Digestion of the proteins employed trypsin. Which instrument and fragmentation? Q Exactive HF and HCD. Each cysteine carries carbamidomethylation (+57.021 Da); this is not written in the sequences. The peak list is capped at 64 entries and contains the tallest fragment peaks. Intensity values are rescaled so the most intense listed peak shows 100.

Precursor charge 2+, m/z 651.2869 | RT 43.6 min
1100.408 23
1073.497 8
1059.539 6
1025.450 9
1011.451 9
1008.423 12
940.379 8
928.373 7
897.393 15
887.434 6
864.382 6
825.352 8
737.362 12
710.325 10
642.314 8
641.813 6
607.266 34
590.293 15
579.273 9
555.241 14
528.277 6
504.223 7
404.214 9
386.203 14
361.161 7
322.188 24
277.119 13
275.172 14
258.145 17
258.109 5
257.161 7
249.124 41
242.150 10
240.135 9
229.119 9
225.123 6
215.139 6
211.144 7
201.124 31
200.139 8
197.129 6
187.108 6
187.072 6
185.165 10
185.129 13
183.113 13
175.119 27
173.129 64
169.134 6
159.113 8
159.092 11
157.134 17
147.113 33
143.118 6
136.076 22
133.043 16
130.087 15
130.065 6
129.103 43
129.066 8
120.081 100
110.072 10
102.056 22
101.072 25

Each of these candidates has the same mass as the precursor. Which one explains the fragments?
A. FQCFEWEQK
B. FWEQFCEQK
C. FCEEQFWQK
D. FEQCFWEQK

It is D, FEQCFWEQK. Matched b and y ions: 4 for A, 3 for B, 2 for C and 8 for D.

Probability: 99%
Matched peaks: immonium Q 101.072; immonium E 102.056; immonium F 120.081; y1-H2O 129.103; y1-NH3 130.087; immonium C(cam) 133.043; y1 147.113; immonium W 159.092; a2 249.124; y2-H2O 257.161; y2-NH3 258.145; y2 275.172; b2 277.119; y3-H2O 386.203; y3 404.214; y7-H2O^2 504.223; y4 590.293; y5 737.362; y6 897.393; y7-NH3 1008.423; y7 1025.450
Probable second peptide in the scan: TVCDDSWDFR [z=2] - y1 175.119; b2 201.124; y2 322.188; y5 710.325; y6 825.352; y7 940.379; y8 1100.408